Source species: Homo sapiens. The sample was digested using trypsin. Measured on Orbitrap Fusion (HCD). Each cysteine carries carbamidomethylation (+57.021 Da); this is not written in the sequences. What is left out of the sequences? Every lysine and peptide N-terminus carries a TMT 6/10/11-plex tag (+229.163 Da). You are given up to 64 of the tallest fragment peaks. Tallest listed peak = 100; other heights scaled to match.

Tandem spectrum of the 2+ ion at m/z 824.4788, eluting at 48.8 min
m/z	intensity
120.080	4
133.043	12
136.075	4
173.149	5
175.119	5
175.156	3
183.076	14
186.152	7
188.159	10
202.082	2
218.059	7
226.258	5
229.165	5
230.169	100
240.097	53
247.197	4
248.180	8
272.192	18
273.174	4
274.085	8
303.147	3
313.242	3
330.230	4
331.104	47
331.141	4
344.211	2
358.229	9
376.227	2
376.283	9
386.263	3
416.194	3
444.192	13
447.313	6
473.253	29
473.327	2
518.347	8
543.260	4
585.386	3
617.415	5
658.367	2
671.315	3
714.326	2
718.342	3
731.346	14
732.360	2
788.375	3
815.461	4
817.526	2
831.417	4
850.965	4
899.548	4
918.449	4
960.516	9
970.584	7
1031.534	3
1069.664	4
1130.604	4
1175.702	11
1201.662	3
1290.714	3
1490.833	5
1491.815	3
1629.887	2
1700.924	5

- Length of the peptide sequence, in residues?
  Its length is 12 residues.

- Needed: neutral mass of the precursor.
  By the relation M = (m/z − 1.00728) × 2, M is 1646.943 Da.

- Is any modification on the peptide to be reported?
  Yes, deamidation on N2.

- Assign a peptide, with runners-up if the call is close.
  QN(+0.98)GMGLSIVAAK [very high, 99%]

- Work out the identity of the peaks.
  230.169 -> cleaved tag, 330.230 -> a1, 358.229 -> b1, 376.283 -> y1, 447.313 -> y2, 473.253 -> b2, 518.347 -> y3, 617.415 -> y4, 718.342 -> b5, 815.461 -> precursor-H2O 2+, 817.526 -> y6, 831.417 -> b6, 918.449 -> b7, 1031.534 -> b8, 1130.604 -> b9, 1175.702 -> y10, 1201.662 -> b10, 1290.714 -> y11